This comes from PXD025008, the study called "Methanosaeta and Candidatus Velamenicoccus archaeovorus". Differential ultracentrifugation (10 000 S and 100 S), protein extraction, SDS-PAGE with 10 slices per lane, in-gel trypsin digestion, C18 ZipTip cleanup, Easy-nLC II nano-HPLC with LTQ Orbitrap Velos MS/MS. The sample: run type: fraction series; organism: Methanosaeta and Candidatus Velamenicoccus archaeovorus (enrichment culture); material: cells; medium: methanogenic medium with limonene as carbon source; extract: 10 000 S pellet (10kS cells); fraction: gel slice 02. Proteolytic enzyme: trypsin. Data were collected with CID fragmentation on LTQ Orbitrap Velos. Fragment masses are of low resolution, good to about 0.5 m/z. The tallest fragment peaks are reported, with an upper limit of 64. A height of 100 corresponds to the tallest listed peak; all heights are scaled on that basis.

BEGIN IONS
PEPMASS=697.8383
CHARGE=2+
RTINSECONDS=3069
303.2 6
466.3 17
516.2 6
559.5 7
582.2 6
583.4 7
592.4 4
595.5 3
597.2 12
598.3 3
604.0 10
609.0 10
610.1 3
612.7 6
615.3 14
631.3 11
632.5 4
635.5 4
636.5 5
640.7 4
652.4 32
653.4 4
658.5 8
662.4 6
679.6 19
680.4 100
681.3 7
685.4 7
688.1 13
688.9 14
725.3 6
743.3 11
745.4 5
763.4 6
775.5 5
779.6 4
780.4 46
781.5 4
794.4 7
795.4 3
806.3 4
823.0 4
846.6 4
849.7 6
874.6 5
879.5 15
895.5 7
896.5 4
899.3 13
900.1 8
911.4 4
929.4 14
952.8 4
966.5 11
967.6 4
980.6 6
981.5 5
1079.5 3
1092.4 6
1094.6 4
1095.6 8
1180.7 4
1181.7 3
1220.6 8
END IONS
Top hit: GLEDTVQWYQR [99%]
Mods: none
Elemental formula: C62H91N17O20
Precursor mass error: -0.4 ppm
Cleavages seen: 8 of 10
Explained peaks:
780.4,y5
652.4,y4
466.3,y3
879.5,y6
929.4,b8
615.3,b6
688.9,precursor-H2O 2+
743.3,b7
604.0,y9-H2O 2+
1220.6,b10
1095.6,y8
1092.4,b9
516.2,b5
980.6,y7
763.4,y5-NH3
303.2,y2
725.3,b7-H2O
981.5,y7 13C
911.4,b8-H2O
781.5,y5 13C
653.4,y4 13C